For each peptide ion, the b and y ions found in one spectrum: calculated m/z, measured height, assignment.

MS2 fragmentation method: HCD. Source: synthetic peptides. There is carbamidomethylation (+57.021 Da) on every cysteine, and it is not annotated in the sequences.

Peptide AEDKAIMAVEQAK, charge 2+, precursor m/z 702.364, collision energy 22
147.113 6 y1+
444.209 39 b4+
475.251 26 y4+
515.246 35 b5+
544.810 49 y10++
574.320 23 y5+
602.324 100 y11++
628.330 51 b6+
645.357 35 y6+
759.371 25 b7+
776.397 68 y7+
830.408 12 b8+
889.481 62 y8+
929.476 13 b9+
960.518 78 y9+
1058.519 13 b10+
1257.614 26 b12+

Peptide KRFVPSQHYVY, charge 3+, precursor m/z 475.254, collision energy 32
182.081 65 y1+
216.640 3 b3++
281.150 7 y2+
285.203 3 b2+
314.700 4 b5++
422.245 3 b7++
432.272 5 b3+
490.775 100 b8++
531.340 19 b4+
572.307 42 b9++
621.841 6 b10++
843.484 32 b7+
893.415 5 y7+
980.542 7 b8+

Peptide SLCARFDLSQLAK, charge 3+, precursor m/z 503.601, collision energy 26
147.113 3 y1+
201.123 10 b2+
218.150 2 y2+
331.234 2 y3+
361.154 2 b3+
482.239 1 b8++
539.306 2 y9++
546.325 2 y5+
574.825 15 y10++
646.327 3 b11++
654.840 100 y11++
659.409 2 y6+
711.382 3 y12++
850.388 1 b7+

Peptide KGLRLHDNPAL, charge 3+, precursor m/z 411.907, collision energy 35
132.102 13 y1+
186.124 1 b2+
203.139 1 y2+
299.208 1 b3+
300.192 1 y3+
353.230 6 b6++
410.743 18 b7++
414.235 1 y4+
455.309 1 b4+
467.764 100 b8++
516.291 5 b9++
551.809 2 b10++
553.309 1 y10++
568.393 1 b5+
705.452 1 b6+
820.479 1 b7+
934.522 1 b8+

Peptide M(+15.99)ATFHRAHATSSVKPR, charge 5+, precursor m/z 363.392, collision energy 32
136.589 5 y2++
175.119 38 y1+
250.171 2 y4++
272.172 100 y2+
293.687 6 y5++
337.203 9 y6++
387.727 5 y7++
400.267 24 y3+
403.899 2 y11+++
416.200 12 b7++
423.246 2 y8++
449.585 8 y12+++
484.730 2 b8++
498.608 3 y13+++
499.335 7 y4+
586.367 8 y5+
673.399 9 y6+
774.447 4 y7+
831.393 3 b7+

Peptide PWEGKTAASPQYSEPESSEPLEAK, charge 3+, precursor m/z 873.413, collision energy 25
218.150 10 y2+
284.139 14 b2+
347.193 6 y3+
413.182 9 b3+
513.256 5 b10++
543.769 55 y10++
557.329 18 y5+
577.285 14 b11++
658.817 16 b12++
702.333 10 b13++
766.854 34 b14++
841.420 24 b8+
845.894 17 y15++
860.436 10 y8+
928.452 23 b9+
1086.531 100 y10+
1153.564 9 b11+
1168.050 9 y22++
1215.574 8 y11+
1302.606 18 y12+
1465.669 8 y13+
1532.702 14 b14+

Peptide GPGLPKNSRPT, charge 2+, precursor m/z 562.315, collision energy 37
155.081 10 b2+
212.103 42 b3+
217.118 3 y2+
325.187 6 b4+
351.698 3 y6++
373.219 1 y3+
400.225 12 y7++
454.259 1 b9++
456.767 2 y8++
460.251 3 y4+
485.277 1 y9++
533.804 3 y10++
574.294 11 y5+
702.389 7 y6+
799.442 100 y7+
907.511 1 b9+
912.526 3 y8+
969.548 9 y9+

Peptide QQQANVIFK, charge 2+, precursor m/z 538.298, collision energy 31
147.113 51 y1+
257.124 19 b2+
294.181 100 y2+
385.183 5 b3+
407.265 37 y3+
410.240 8 y7++
506.334 17 y4+
620.377 29 y5+
669.331 6 b6+
691.414 54 y6+
819.472 49 y7+